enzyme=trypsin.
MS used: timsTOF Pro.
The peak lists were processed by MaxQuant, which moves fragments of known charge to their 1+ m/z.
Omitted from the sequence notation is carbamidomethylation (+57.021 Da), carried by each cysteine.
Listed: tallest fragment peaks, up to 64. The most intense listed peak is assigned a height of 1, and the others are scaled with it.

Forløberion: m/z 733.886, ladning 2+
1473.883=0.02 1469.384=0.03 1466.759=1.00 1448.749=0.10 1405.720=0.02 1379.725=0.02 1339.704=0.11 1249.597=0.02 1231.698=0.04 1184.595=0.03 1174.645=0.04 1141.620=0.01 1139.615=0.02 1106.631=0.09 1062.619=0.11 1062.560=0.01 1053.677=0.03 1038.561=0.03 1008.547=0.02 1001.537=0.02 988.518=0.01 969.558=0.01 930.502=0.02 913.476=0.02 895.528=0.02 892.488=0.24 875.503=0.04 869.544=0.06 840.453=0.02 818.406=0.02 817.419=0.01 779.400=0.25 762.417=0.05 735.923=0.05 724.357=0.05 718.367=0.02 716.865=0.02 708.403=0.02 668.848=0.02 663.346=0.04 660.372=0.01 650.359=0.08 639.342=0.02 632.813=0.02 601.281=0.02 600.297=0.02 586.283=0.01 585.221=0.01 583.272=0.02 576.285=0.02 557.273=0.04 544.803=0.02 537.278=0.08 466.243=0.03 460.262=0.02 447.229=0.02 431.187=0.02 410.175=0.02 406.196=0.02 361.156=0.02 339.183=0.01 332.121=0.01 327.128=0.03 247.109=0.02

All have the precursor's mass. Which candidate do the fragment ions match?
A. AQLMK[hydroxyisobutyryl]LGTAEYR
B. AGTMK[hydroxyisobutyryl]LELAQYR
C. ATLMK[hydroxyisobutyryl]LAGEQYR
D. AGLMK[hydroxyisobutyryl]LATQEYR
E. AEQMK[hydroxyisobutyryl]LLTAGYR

Choice B, AGTMK[hydroxyisobutyryl]LELAQYR.

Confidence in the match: fairly high
Annotation:
* 466.24 = y3 +QYR
* 537.28 = y4 +A
* 650.36 = y5 +L
* 779.40 = y6 +E
* 892.49 = y7 +L
* 1106.63 = y8 +K[hydroxyisobutyryl]
* 361.16 = b4
* 817.42 = b7 +K[hydroxyisobutyryl]LE
* 930.50 = b8 +L
* 1001.54 = b9 +A
* 544.80 = y8-H2O++
* 557.27 = b5-H2O
* 913.48 = b8-NH3
* 447.23 = TMK[hydroxyisobutyryl] internal